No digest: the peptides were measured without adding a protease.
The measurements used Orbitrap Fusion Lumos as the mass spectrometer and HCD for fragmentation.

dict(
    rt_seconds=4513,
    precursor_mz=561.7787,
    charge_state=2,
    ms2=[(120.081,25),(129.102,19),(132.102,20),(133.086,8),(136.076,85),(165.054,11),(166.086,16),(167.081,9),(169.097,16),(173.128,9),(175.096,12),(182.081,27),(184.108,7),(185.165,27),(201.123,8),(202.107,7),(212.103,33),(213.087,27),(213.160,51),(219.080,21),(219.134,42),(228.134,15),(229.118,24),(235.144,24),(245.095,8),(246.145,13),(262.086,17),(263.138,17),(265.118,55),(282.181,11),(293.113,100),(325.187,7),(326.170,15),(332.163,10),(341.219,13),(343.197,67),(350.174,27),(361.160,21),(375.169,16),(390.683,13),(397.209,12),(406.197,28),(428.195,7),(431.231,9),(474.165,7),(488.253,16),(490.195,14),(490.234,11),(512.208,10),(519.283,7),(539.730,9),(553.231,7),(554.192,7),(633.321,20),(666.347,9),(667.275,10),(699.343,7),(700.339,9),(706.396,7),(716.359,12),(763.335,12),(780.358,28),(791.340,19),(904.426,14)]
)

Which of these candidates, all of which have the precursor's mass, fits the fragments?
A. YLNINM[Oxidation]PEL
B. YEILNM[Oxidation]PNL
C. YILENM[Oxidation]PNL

B. A count of matched b and y ions gives 1 for A, 9 for B and 7 for C.

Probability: 0.99
Fragment assignments: 293.11 (b2+), 136.08 (Y immonium), 343.20 (y3+), 265.12 (a2+), 406.20 (b3+), 780.36 (b6+), 229.12 (y2-NH3+), 633.32 (b5+), 132.10 (y1+), 375.17 (int. LNM[Oxidation]), 488.25 (int. ILNM[Oxidation]), 326.17 (y3-NH3+), 228.13 (y2-H2O+), 341.22 (int. ILN), 246.15 (y2+), 716.36 (b6-CH4SO+), 763.34 (b6-NH3+), 490.23 (y4+), 700.34 (y6-NH3+), 325.19 (y3-H2O+), 519.28 (b4+)